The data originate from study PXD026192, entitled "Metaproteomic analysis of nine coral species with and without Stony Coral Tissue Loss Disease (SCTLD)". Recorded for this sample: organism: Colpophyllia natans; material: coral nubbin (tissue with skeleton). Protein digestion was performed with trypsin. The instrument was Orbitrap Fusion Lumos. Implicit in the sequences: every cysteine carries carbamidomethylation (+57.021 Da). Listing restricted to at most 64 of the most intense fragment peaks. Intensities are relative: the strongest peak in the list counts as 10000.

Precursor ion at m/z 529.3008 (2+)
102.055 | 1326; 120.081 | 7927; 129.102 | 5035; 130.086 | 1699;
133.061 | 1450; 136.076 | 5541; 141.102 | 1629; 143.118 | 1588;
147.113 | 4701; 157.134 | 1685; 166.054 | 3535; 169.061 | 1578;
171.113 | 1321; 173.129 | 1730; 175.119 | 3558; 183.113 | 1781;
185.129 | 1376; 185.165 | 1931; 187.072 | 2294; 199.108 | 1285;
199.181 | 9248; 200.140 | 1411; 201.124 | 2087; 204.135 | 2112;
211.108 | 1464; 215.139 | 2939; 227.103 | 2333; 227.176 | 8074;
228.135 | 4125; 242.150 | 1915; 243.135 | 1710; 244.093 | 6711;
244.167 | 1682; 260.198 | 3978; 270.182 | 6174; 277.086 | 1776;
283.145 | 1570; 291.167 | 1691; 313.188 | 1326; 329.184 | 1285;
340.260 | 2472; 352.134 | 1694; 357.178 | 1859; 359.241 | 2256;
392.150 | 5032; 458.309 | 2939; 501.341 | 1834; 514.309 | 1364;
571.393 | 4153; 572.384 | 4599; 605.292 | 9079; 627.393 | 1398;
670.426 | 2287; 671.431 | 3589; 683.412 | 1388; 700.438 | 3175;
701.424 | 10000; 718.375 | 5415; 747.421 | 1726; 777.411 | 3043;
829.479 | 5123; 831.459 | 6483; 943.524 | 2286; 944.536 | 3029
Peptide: (+42.01)-SGGIEALQLK [confident, 99%]
Modified residues: acetylation on the N-terminus; Formula: C46H80N12O16; Monoisotopic mass: 1056.5815 Da; Error: +5.2 ppm; Matched intensity: 26%; Cleavages seen: 7 of 9; Neutral mass: 1056.587 Da; Stretches of unproven order: S1-G2, L7-Q8
Peak labels: 102.06 (a1), 129.10 (y1-H2O), 130.09 (y1-NH3), 147.11 (y1), 169.06 (b2-H2O), 187.07 (b2), 228.14 (internal GGI), 244.09 (b3), 260.20 (y2), 313.19 (internal ALQ), 329.18 (a4), 357.18 (b4), 501.34 (y4), 572.38 (y5), 683.41 (y6-H2O), 701.42 (y6)